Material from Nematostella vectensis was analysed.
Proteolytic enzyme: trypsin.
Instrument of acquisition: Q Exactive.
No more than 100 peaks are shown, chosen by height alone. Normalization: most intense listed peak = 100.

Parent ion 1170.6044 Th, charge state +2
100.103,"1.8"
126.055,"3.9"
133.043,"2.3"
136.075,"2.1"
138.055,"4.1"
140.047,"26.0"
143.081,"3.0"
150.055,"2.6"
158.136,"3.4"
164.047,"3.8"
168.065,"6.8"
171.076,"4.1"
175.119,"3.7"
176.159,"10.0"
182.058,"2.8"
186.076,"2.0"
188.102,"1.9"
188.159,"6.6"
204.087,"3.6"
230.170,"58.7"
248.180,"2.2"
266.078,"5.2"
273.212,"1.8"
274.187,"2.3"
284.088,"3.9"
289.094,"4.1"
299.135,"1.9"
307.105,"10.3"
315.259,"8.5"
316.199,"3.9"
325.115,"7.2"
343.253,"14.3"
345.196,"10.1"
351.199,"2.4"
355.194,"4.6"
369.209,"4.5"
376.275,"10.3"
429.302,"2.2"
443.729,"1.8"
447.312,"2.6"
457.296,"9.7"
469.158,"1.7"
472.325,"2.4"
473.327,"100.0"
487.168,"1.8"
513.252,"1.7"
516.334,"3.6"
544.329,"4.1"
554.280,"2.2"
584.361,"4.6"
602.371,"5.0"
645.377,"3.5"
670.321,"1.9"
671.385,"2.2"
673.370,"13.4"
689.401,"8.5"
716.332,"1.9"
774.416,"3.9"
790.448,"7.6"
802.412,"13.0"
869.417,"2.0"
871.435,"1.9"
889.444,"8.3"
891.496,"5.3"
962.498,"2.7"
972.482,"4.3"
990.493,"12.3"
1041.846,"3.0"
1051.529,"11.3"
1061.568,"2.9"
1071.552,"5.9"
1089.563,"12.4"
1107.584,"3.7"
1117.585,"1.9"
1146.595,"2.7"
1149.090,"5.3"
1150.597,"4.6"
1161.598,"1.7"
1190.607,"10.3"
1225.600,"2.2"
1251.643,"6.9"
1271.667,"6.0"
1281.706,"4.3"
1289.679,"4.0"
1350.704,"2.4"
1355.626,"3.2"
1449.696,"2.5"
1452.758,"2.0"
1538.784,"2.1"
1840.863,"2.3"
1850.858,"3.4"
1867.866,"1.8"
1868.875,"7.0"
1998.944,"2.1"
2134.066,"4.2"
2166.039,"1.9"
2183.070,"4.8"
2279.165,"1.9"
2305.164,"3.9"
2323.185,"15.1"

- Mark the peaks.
  y_1+ at 376.28, y_2+ at 473.33, y_3+ at 602.37, y_4+ at 689.40, y_5+ at 790.45, y_6+ at 891.50, y_7+ at 1051.53, y_8+ at 1150.60, y_9+ at 1251.64, y_10+ at 1350.70, y_12+ at 1538.78, b_1+ at 343.25, b_2+ at 457.30, b_3+ at 544.33, b_4+ at 673.37, b_5+ at 802.41, b_6+ at 889.44, b_7+ at 990.49, b_8+ at 1089.56, b_9+ at 1190.61, b_10+ at 1289.68, b_11+ at 1449.70, b_15+ at 1867.87, y_3-H2O+ at 584.36, y_4-H2O+ at 671.39, b_6-H2O+ at 871.44, b_7-H2O+ at 972.48, b_8-H2O+ at 1071.55, b_10-H2O+ at 1271.67, b_15-NH3+ at 1850.86, a_1+ at 315.26, a_2+ at 429.30, a_3+ at 516.33, a_4+ at 645.38, a_5+ at 774.42, a_7+ at 962.50, a_8+ at 1061.57, precursor-H2O++ at 1161.60, C(cam) immonium at 133.04, cleaved tag at 230.17

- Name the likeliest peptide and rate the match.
  1. [+229.1629]-LNSEESTVTVC[+57.0215]TTSEPK[+229.1629] | firm

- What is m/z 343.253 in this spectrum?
  m/z 343.253 is b_1+: the first residue (L), charge 1+.

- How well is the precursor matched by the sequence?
  m/z (calc) = 1170.6039; error = +0.4 ppm.

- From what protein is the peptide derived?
  DZF domain-containing protein (NEMVEDRAFT_v1g11096, A7S2H5), residues 291 to 307.